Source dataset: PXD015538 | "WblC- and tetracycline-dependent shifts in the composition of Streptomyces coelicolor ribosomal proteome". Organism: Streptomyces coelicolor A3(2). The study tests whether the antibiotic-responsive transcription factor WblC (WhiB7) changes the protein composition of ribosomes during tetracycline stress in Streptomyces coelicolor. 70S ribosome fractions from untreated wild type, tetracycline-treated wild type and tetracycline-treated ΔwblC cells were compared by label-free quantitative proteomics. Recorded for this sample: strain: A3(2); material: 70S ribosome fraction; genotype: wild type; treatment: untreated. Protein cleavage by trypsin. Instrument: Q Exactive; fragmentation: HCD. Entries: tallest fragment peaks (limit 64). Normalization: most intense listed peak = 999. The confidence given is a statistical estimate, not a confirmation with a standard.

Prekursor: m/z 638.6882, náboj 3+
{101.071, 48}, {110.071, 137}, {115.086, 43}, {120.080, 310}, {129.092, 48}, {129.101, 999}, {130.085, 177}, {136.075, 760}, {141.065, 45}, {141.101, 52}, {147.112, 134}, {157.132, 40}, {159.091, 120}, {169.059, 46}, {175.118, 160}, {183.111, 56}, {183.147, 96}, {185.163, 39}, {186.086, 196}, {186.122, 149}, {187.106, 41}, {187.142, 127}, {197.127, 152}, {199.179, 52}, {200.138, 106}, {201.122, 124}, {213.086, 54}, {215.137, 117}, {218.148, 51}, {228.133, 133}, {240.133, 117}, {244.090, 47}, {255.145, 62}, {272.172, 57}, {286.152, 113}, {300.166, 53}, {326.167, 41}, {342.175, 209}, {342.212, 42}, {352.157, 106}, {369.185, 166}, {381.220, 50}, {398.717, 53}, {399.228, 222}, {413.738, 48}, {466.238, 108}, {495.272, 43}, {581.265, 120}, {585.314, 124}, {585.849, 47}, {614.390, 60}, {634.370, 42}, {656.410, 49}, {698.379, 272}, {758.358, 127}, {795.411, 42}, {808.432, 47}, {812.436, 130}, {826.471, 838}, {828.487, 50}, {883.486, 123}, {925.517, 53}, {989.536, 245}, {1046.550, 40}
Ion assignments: 147.11 -> y1 | 614.39 -> y5 | 826.47 -> y7 | 413.74 -> y7++ | 989.54 -> y8 | 495.27 -> y8++ | 300.17 -> b3 | 399.23 -> b4 | 585.31 -> b5 | 812.44 -> b7 | 925.52 -> b8 | 129.10 -> y1-H2O | 130.09 -> y1-NH3 | 381.22 -> b4-H2O | 795.41 -> b7-NH3 | 272.17 -> a3 | 369.19 -> int PDR | 466.24 -> int PDRP | 136.08 -> imm Y | 159.09 -> imm W
Top hit: [Carbamidomethyl]-GGKVWINIYPDRPLTK, low, 50% / GGK[Carbamidomethyl]VWINIYPDRPLTK, very low, 25%
Same sequence; the site is what is uncertain.
Measured neutral mass: 1913.043 Da